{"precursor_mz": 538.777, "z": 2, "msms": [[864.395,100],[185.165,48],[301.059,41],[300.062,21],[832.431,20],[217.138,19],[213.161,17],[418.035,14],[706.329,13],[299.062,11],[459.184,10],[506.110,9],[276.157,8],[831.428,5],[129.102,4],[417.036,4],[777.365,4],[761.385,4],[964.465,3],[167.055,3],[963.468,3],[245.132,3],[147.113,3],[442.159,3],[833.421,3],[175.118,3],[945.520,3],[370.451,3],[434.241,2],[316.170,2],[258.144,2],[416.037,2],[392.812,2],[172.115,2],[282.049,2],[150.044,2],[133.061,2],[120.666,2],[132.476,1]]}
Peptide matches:
1. LVSASLDDEK [near certain]
Elemental formula: C45H77N11O19
Cleavages seen: 6 of 9
Organism: Trichoplusia ni
Observed mass: 1075.539 Da
Order not shown by the fragments: S5-D8
Assignments:
  147.113 y1
  276.157 y2
  706.329 y6
  777.365 y7
  864.395 y8
  963.468 y9
  213.161 b2
  129.102 y1-H2O
  258.144 y2-H2O
  185.165 a2
  964.465 y9 M+1

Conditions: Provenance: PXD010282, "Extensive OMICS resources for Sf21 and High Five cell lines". The study covers Spodoptera frugiperda and Trichoplusia ni. Conditions of this sample: strain: High Five; material: cells; extract: tryptic peptides, high pH reversed-phase prefractionated; method: MaxQuant Andromeda peak list, HCD FTMS. The digestion used trypsin. The software merged each recognised isotope cluster into one peak at charge 1.